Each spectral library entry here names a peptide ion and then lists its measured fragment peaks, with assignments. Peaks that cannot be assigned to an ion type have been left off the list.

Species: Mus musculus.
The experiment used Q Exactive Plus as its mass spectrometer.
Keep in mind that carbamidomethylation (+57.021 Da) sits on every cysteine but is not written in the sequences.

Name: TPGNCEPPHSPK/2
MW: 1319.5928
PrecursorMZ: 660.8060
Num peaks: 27
102.06 9 E immonium
110.07 19 H immonium
129.10 100 y1-H2O
130.09 7 y1-NH3
147.11 17 y1
171.11 26 a2
199.11 11 b2
225.10 5 HS internal
226.16 13 y2-H2O
238.12 5 b3-H2O
244.17 43 y2
256.13 8 b3
269.12 5 PGN internal
313.19 5 y3-H2O
331.20 26 y3
370.17 12 b4
565.31 8 y5
601.27 9 y11-H2O 2+
610.28 36 y11 2+
644.34 10 y6-H2O
651.79 16 p-H2O 2+
652.29 19 p-NH3 2+
652.79 6 p-NH3 2+ isotope
791.40 12 y7
1077.45 6 b10
1122.49 18 y10
1123.48 7 y10 isotope
How sure: 99%